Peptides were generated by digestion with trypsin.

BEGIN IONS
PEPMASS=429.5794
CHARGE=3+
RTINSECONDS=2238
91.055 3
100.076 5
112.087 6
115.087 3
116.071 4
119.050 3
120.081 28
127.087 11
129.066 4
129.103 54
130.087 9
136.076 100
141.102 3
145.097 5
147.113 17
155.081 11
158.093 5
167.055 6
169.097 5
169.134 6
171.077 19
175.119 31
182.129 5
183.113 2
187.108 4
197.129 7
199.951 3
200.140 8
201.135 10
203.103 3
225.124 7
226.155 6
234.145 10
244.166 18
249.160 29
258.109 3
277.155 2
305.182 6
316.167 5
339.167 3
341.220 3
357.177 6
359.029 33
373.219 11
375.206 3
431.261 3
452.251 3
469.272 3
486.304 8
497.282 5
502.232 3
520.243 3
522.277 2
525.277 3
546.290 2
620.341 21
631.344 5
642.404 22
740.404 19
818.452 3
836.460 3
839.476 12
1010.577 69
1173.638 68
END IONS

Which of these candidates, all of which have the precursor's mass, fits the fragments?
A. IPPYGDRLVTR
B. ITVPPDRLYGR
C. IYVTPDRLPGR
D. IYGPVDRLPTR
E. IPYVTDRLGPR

Answer: D (IYGPVDRLPTR). Totals of matched b and y ions: 2 for A, 2 for B, 4 for C, 7 for D and 2 for E.

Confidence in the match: secure, 99%
Annotated peaks:
175.119 y1
373.219 y3
486.304 y4
642.404 y5
1010.577 y9
1173.638 y10
277.155 b2
158.093 y1-17
740.404 y6-17
839.476 y7-17
316.167 b3-18
497.282 b9-18^2
249.160 a2
127.087 int. GP-28
155.081 int. GP
169.134 int. PV-28
197.129 int. PV
112.087 imm. R-17
136.076 imm. Y